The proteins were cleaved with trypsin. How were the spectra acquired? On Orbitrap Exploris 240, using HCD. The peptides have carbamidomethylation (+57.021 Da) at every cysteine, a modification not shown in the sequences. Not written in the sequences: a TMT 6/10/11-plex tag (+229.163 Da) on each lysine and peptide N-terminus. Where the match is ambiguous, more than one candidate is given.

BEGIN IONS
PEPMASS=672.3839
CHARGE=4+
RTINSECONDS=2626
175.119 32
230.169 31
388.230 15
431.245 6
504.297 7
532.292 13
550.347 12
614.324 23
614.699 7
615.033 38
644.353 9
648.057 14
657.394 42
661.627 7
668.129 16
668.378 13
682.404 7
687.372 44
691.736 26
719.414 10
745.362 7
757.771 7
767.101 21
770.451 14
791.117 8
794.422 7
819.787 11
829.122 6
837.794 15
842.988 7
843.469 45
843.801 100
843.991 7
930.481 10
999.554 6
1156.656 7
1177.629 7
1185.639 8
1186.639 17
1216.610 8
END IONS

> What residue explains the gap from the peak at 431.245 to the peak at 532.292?
gap=101.047; residue=threonine (T); residue mass=101.048

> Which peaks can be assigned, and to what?
y1 = 175.119 | y3 = 388.230 | y5 = 614.324 | y6 = 745.362 | y10^2+ = 687.372 | y12^2+ = 794.422 | b2 = 431.245 | b3 = 532.292 | b6^2+ = 550.347 | b8^2+ = 657.394 | b11^3+ = 615.033 | b12^3+ = 648.057 | b13^3+ = 691.736 | b15^3+ = 767.101 | a3 = 504.297 | p-NH3^4+ = 668.129 | whole tag = 230.169 | p-NH3^4+ iso1 = 668.378

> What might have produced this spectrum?
SNTPIKVDGKDVMPEVNR, 99%

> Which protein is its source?
Glucose-6-phosphate isomerase (Gpi, P06745), residues 107 to 124 (other genes whose proteins hold it: 1).

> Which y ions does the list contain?
y1, y3, y5, y6, y10 and y12.

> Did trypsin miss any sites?
Missed cleavages: 2; C-terminal to K6 and K10.

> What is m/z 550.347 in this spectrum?
What appears at m/z 550.347 is b6^2+, namely the first 6 residues (SNTPIK), charge 2+.